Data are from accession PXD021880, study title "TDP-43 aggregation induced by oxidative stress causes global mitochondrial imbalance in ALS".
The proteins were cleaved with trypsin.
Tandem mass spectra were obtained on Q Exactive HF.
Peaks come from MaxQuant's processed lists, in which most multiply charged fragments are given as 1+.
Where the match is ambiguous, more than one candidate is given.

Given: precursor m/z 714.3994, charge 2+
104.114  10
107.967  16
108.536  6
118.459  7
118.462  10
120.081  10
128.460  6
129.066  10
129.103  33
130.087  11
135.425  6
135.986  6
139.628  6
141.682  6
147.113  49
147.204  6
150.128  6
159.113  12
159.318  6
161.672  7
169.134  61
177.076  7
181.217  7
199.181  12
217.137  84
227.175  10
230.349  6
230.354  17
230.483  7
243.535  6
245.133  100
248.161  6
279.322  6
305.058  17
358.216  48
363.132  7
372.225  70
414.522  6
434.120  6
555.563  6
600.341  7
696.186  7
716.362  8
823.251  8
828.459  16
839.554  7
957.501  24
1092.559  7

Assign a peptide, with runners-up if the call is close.
LMLLEKDVNPGAK
Posterior probability: 99%

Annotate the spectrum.
int(GA) = 129.066, y1-H2O = 129.103, y1-NH3 = 130.087, y1 = 147.113, int(LL-CO) = 199.181, a2 = 217.137, int(LL) = 227.175, b2 = 245.133, b3 = 358.216, y4 = 372.225, b5 = 600.341, y8 = 828.459, y9 = 957.501

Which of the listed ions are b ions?
b2, b3 and b5.

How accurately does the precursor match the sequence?
The theoretical value, m/z 714.4000, yields a relative error of -0.8 ppm.